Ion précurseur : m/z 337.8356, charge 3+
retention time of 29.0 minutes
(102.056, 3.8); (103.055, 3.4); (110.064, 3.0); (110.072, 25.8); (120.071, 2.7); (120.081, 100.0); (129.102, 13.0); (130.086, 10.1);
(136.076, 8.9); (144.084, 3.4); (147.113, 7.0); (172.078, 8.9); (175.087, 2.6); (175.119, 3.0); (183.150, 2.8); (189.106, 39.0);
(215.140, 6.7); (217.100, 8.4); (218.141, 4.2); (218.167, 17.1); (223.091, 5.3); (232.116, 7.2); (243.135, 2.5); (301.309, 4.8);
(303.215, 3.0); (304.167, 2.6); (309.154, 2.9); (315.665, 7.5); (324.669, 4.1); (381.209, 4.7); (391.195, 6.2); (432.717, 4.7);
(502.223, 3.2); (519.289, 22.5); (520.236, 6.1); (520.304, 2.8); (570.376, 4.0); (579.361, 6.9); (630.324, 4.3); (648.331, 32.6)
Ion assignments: 147.113 = y1; 303.215 = y2; 519.289 = y4; 648.331 = y5; 324.669 = y5++; 381.209 = y6++; 432.717 = y7++; 129.102 = y1-H2O; 130.086 = y1-NH3; 630.324 = y5-H2O; 315.665 = y5-H2O++; 223.091 = a2; 189.106 = CL-CO internal; 215.140 = LE-CO internal; 217.100 = CL internal; 243.135 = LE internal; 502.223 = ESER internal; 102.056 = imm E; 120.081 = imm F
Sequence: FCLESERK
P(correct): 99%
Mods: none | Theoretical neutral mass: 1010.4855 Da | Precursor error: -0.5 ppm | Backbone bonds with an ion: 6 of 7 | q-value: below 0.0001 | Stretches of unproven order: S5-E6

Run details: Species: Mus musculus. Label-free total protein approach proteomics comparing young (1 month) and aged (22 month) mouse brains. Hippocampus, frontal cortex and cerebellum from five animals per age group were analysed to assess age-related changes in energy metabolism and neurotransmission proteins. Recorded for this sample: strain: C57BL/10J; extract: SDS lysate, MED FASP LysC and trypsin digest. The protease used was trypsin. Tandem mass spectra were obtained on Q Exactive HF by means of HCD fragmentation.